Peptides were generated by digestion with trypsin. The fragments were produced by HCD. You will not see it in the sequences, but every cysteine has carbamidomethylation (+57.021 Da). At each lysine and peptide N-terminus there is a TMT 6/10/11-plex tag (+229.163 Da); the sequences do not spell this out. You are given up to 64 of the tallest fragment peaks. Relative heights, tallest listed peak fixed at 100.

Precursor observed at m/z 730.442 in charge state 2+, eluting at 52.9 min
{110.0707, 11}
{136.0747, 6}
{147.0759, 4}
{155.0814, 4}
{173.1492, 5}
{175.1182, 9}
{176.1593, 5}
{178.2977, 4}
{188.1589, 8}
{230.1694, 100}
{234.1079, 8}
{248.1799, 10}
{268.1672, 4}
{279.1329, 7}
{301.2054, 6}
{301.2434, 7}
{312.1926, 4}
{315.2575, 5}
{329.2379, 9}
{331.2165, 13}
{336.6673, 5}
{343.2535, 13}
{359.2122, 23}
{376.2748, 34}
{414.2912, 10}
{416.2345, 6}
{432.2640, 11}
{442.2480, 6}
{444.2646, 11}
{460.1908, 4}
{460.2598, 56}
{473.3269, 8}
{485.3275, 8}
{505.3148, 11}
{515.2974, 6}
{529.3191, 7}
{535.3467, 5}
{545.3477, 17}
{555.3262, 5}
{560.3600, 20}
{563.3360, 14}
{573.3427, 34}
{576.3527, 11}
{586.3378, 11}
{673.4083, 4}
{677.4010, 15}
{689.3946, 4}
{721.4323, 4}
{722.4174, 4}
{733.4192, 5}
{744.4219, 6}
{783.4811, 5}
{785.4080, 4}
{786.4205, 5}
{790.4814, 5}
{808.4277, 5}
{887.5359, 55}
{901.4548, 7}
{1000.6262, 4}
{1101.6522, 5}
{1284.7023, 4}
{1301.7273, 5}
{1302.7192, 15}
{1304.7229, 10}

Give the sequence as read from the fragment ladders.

With m/z 730.442 and charge 2+, the precursor has a neutral mass of 1458.869 Da.

Take water plus a proton (19.018) as the start and read the y series from the C-terminus:
y1 376.2748: +357.2570 = K(+229.16)
y2 505.3148: +129.0400 = E
y3 576.3527: +71.0379 = A
y4 677.4010: +101.0483 = T
y5 790.4814: +113.0804 = L/I
y6 887.5359: +97.0545 = P
y7 1000.6262: +113.0903 = L/I
Remainder from the last y ion to MH+: 459.25 = maybe E + T, after taking off the terminal +229.16; order not shown

b ladder, read from the N-terminal end, beginning with a proton (1.007):
b1 359.2122: +358.2049 = E with the terminal +229.16
b2 460.2598: +101.0476 = T
b3 573.3427: +113.0829 = L/I
b5 783.4811: +210.1384 = maybe L/I + P; order not shown

The matched sequence, ETIPLTAEK, has a theoretical mass of 1458.870 Da. The mass differences alone cannot distinguish L from I.

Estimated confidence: very strong
Peak assignments: 230.1694 = tag ion, 312.1926 = TIP internal, 331.2165 = a1, 359.2122 = b1, 376.2748 = y1, 432.2640 = a2, 442.2480 = b2-H2O, 460.2598 = b2, 505.3148 = y2, 545.3477 = a3, 555.3262 = b3-H2O, 573.3427 = b3, 576.3527 = y3, 677.4010 = y4, 721.4323 = parent-H2O^2+, 783.4811 = b5, 790.4814 = y5, 887.5359 = y6, 1000.6262 = y7
Likely also present: VDAAWEPSK (2+, m/z 730.91): 444.2646 = b2, 515.2974 = b3, 560.3600 = y3, 586.3378 = b4, 901.4548 = b6